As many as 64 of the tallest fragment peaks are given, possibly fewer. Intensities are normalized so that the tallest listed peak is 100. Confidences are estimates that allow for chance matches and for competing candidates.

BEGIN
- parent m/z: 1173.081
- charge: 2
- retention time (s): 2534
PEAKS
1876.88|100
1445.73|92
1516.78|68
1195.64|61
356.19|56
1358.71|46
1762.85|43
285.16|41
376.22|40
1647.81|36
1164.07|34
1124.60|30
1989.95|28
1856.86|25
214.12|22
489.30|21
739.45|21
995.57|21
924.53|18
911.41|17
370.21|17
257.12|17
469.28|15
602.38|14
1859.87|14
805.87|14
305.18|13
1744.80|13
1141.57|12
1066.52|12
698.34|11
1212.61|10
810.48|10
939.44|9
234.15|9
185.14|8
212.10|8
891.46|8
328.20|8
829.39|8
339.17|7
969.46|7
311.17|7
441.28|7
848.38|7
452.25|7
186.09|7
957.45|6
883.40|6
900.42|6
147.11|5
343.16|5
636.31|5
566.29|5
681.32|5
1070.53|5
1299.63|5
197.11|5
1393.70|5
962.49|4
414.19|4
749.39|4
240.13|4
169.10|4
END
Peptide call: VNAAINDMASYAEANAHLIAASK (99%)
PTMs: none
Formula: C100H161N29O34S
Calculated monoisotopic mass: 2344.1481 Da
Intensity explained: 86%
Bond coverage: 21 of 22
Order not fixed by the main ion series: V1-N2
Fragment annotation: y1 = 147.11, y2 = 234.15, y3 = 305.18, y4 = 376.22, y5 = 489.30, y6 = 602.38, y7 = 739.45, y8 = 810.48, y9 = 924.53, y10 = 995.57, y11 = 1124.60, y12 = 1195.64, y13 = 1358.71, y14 = 1445.73, y15 = 1516.78, y16 = 1647.81, y17 = 1762.85, y18 = 1876.88, y19 = 1989.95, y21++ = 1066.52, b2 = 214.12, b3 = 285.16, b4 = 356.19, b5 = 469.28, b7 = 698.34, b8 = 829.39, b9 = 900.42, b18 = 1856.86, y18-NH3 = 1859.87, b4-NH3 = 339.17, b5-NH3 = 452.25, b6-NH3 = 566.29, b7-NH3 = 681.32, b9-NH3 = 883.40, b10-H2O = 969.46, a4 = 328.20, a5 = 441.28, parent-H2O++ = 1164.07, NA internal = 186.09, NAA internal = 257.12, IND internal = 343.16, NAAI internal = 370.21

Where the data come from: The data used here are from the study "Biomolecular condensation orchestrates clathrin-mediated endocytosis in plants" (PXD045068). Material from Arabidopsis thaliana was analysed. Sample conditions: strain: PSB-D; material: cell suspension culture. Proteins were digested with trypsin. Spectra from Q Exactive.